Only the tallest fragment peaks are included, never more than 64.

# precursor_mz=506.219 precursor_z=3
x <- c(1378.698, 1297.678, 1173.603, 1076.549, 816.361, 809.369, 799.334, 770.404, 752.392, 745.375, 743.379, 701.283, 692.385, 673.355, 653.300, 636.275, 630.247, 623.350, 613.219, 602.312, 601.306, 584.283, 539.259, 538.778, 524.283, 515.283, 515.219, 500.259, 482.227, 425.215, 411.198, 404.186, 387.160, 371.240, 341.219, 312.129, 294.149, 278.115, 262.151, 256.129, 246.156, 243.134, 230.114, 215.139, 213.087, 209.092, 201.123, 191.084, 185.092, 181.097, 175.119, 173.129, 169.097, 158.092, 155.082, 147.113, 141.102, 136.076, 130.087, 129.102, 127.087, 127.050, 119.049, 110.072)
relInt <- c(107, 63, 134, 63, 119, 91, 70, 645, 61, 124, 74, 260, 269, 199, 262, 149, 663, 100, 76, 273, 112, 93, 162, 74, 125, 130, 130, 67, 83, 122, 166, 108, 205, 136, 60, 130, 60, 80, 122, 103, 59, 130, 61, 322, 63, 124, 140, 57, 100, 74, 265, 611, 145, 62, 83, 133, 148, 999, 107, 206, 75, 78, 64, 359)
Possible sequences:
  RDDQDAYNNYSR 0.99
Molecular formula: C61H89N21O25
Explained intensity: 35%
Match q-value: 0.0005
Interpreted peaks:
imm. Y: 136.076
y_1-NH3: 158.092
y_1: 175.119
y_2: 262.151
b_3: 387.160
y_3: 425.215
b_4: 515.219
y_4: 539.259
b_5-NH3: 613.219
b_5: 630.247
y_5-NH3: 636.275
y_5: 653.300
b_6: 701.283
y_6-NH3: 799.334
y_6: 816.361

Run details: The study's record names Spodoptera frugiperda and Trichoplusia ni. Conditions of this sample: strain: Sf21; material: cells; extract: tryptic peptides, high pH reversed-phase prefractionated; method: MaxQuant Andromeda peak list, HCD FTMS. Peptides were generated by digestion with trypsin. Fragment m/z values are singly charged equivalents where a charge could be assigned, and as recorded otherwise.